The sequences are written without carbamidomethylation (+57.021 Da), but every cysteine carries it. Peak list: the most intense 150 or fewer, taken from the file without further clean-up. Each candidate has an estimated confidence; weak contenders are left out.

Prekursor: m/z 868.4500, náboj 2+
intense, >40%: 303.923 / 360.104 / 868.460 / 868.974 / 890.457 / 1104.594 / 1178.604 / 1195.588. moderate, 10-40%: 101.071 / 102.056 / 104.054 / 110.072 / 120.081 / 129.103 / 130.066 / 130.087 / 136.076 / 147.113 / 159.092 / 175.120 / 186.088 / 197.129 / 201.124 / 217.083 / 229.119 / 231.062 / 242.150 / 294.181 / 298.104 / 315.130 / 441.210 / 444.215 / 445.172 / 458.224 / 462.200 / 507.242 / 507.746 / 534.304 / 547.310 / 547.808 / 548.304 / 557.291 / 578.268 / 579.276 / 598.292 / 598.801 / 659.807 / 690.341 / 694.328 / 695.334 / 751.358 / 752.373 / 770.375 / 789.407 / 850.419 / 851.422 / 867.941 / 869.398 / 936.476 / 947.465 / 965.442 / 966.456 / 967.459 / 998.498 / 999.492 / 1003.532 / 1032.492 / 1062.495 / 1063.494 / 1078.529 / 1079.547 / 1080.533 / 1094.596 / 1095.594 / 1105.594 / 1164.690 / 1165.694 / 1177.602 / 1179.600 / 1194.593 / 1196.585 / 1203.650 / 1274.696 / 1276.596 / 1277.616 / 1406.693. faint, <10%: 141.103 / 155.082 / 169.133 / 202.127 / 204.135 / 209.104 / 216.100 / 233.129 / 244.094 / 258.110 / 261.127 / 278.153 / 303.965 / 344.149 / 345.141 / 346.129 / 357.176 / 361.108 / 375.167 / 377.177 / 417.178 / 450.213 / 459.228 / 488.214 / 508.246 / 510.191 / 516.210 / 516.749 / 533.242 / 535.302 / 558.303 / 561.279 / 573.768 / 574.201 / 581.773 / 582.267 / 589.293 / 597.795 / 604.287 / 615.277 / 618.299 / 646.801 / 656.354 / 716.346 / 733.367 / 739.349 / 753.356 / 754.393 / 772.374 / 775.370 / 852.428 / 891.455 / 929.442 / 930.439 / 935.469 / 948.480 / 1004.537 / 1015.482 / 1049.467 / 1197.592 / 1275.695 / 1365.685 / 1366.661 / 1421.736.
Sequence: ANEFAVTLTVTNNVDK, 98%
Modifications: none
Formula: C75H122N20O27
Theoretical neutral mass: 1734.8788 Da
Error: +3.8 ppm
Explained intensity: 22%
Bonds covered: 11 of 15
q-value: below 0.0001
Protein match: Prolactin-induced protein (Sval1, Q9D2X6)
Protein positions: 48-63
Taxon: Mus musculus
Observed mass: 1734.885 Da
Order taken from the database: A1-N2, N12-D15
Ions assigned: 147.113: y1, 589.293: y5, 690.341: y6, 789.407: y7, 890.457: y8, 1003.532: y9, 1104.594: y10, 1203.650: y11, 1274.696: y12, 1421.736: y13, 186.088: b2, 315.130: b3, 462.200: b4, 533.242: b5, 947.465: b9, 129.103: y1-H2O, 130.087: y1-NH3, 458.224: y4-NH3, 772.374: y7-NH3, 298.104: b3-NH3, 445.172: b4-NH3, 516.210: b5-NH3, 615.277: b6-NH3, 102.056: immonium E, 120.081: immonium F, 459.228: y4-NH3 iso1, 891.455: y8 iso1, 1004.537: y9 iso1, 1105.594: y10 iso1, 1275.695: y12 iso1

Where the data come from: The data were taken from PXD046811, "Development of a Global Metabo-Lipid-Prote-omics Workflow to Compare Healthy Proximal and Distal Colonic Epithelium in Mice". The biological source of the sample is Mus musculus. Sample details: genotype: wild type; health: healthy. Cleavage enzyme: trypsin. Acquired on Q Exactive HF-X with HCD.